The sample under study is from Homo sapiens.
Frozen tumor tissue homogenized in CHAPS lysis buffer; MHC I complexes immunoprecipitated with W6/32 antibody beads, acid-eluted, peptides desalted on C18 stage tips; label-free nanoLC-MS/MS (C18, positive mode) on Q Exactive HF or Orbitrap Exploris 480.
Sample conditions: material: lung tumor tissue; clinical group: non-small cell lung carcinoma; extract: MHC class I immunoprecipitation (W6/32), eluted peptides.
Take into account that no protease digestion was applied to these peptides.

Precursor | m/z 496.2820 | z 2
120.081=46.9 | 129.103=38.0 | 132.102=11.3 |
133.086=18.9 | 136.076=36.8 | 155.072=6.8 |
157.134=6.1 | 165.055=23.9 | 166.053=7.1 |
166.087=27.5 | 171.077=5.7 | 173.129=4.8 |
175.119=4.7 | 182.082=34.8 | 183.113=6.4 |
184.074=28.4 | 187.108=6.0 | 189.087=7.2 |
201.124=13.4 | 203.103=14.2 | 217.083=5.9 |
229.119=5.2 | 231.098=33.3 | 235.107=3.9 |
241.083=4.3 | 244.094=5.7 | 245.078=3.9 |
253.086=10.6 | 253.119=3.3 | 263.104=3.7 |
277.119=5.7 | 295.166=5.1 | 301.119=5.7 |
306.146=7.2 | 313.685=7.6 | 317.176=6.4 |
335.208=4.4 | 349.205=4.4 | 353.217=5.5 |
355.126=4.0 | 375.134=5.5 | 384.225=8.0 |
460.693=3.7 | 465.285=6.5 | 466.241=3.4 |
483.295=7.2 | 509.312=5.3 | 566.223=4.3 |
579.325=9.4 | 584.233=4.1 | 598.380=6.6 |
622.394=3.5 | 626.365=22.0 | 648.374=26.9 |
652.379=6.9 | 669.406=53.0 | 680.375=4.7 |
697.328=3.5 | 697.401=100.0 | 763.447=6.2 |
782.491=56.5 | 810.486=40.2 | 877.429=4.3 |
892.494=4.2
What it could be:
1. VERLQALY: 99%
Mods: none
Chemical formula: C45H74N12O13
Theoretical neutral mass: 990.5498 Da
Precursor mass error: -0.4 ppm
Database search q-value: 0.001
Protein: Ubl carboxyl-terminal hydrolase 18 (USP18, Q9UMW8)
Identified fragments: b6+ 697.401 | a7+ 782.491 | a6+ 669.406 | b7+ 810.486 | Imm-Y 136.076 | y1+ 182.082 | b5+ 626.365 | a2+ 201.124 | b5++ 313.685 | y6+ 763.447 | b2+ 229.119 | y2+ 295.166 | b6-NH3+ 680.375 | b6++ 349.205 | y7+ 892.494